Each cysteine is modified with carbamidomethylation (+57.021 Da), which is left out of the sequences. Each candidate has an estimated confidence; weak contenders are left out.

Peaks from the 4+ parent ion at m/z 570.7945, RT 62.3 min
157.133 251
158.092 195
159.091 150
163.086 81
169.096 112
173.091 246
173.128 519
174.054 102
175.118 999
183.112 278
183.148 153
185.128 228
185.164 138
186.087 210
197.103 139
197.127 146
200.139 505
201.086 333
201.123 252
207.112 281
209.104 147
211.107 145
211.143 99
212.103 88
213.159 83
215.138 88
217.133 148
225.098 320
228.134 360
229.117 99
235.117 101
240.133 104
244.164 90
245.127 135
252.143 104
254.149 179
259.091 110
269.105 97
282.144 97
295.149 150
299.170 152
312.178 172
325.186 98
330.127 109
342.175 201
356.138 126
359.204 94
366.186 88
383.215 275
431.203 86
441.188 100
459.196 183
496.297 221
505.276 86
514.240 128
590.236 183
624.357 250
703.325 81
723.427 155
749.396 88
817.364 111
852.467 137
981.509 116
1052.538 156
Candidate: SFSHMLNLANLAEEVQIAHR [90%]
PTMs: none | Calculated monoisotopic mass: 2279.1481 Da | Explained intensity: 38% | Backbone bonds with an ion: 13 of 19
Labelled peaks:
m/z 158.09: y1-NH3
m/z 175.12: y1
m/z 207.11: a2
m/z 295.15: y2-NH3
m/z 299.17: internal NLA
m/z 312.18: y2
m/z 330.13: internal AEE
m/z 356.14: internal SHM
m/z 366.19: y3-NH3
m/z 383.22: y3
m/z 431.20: a4
m/z 441.19: b4-H2O
m/z 459.20: b4
m/z 496.30: y4
m/z 590.24: b5
m/z 624.36: y5
m/z 703.33: b6
m/z 723.43: y6
m/z 817.36: b7
m/z 852.47: y7
m/z 981.51: y8
m/z 1052.54: y9

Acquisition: The protease here was trypsin. Precursors were fragmented using HCD.